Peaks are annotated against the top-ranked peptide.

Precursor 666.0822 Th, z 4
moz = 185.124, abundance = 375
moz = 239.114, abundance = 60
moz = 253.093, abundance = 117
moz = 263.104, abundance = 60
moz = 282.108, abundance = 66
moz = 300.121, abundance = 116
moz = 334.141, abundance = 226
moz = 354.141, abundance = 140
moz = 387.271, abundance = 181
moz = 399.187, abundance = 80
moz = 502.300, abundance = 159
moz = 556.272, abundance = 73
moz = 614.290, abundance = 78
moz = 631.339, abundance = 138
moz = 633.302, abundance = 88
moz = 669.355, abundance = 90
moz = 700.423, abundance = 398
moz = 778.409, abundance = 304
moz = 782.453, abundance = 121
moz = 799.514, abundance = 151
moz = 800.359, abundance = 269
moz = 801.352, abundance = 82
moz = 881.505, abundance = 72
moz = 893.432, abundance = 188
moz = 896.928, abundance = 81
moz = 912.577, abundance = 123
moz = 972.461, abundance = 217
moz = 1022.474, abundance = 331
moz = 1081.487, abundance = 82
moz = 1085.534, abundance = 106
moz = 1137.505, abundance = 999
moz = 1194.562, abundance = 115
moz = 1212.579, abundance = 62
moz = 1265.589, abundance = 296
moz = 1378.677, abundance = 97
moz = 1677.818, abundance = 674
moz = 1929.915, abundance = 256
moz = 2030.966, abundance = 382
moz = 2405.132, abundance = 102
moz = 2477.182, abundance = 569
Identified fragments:
y3: 387.27
y4: 502.30
y6: 778.41
y7: 893.43
y8: 1022.47
y9: 1137.51
y10: 1265.59
y10++: 633.30
y11: 1378.68
y14: 1677.82
y15++: 896.93
y16: 1929.92
y21: 2477.18
b6: 631.34
b18: 2030.97
b21++: 1194.56
int. TH: 239.11
int. HD: 253.09
int. DF: 263.10
int. ADF: 334.14
int. THD: 354.14
Candidate: AIADFLTHDPTTLKDEDFEDIVR - secure, 99%
PTMs: none; Calculated mass: 2660.2970 Da; Backbone bonds with an ion: 15 of 22; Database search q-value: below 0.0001; Residues the ladder does not order: A1-I2, A3-L6, P10-T12, V22-R23

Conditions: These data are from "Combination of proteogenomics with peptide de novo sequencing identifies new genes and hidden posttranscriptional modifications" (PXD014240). The sample was taken from Sordaria macrospora. The sample: strain: R19027 (wild type); genotype: wild type; genome: PRJNA391581; material: mycelium; time: 7 days; medium: BMM liquid medium; method: trypsin digestion, pH 8. The sample was digested using trypsin.